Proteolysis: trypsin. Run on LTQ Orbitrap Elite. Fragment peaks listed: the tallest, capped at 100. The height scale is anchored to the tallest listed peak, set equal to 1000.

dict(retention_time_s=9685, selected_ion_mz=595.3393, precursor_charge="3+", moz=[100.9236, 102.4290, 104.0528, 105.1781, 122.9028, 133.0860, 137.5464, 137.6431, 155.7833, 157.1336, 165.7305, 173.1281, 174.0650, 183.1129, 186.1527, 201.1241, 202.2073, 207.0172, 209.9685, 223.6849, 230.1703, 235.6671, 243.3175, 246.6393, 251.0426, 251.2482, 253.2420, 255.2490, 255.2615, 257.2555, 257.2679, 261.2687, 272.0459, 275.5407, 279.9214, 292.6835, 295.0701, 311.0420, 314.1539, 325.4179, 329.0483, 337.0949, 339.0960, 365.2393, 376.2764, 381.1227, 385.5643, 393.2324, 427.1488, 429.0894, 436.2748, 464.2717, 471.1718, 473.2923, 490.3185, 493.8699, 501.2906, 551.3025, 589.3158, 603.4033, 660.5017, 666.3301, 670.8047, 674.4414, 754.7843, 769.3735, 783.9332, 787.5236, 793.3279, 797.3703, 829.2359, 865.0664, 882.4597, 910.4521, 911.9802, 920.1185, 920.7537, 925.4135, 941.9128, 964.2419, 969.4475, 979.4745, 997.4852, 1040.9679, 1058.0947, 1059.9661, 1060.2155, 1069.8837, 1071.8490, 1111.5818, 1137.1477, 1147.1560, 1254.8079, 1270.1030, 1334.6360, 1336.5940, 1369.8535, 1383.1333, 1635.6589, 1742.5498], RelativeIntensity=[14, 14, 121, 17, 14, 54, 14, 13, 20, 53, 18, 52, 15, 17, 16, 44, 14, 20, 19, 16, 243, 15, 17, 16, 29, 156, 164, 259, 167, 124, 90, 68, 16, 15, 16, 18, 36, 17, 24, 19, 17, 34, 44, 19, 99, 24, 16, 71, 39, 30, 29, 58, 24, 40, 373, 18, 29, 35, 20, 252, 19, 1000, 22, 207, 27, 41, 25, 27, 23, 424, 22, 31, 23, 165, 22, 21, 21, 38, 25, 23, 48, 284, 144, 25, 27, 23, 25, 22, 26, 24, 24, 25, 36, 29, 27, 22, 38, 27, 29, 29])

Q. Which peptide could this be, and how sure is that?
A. {"[TMT6plex]-YASDMLSLALNK[TMT6plex]": "99%"}

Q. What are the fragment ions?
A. 376.2764 (y1+ +K[TMT6plex]), 490.3185 (y2+ +N), 603.4033 (y3+ +L), 674.4414 (y4+ +A), 787.5236 (y5+ +L), 393.2324 (b1+ +[TMT6plex]-Y), 464.2717 (b2+ +A), 551.3025 (b3+ +S), 666.3301 (b4+ +D), 797.3703 (b5+ +M), 910.4521 (b6+ +L), 997.4852 (b7+ +S), 473.2923 (y2-NH3+), 979.4745 (b7-H2O+), 365.2393 (a1+), 436.2748 (a2+), 769.3735 (a5+), 882.4597 (a6+), 173.1281 (internal-LS-CO), 183.1129 (internal-LS-H2O), 201.1241 (internal-LS), 104.0528 (M immonium), 230.1703 (whole tag)

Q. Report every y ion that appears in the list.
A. y1, y2, y3, y4 and y5.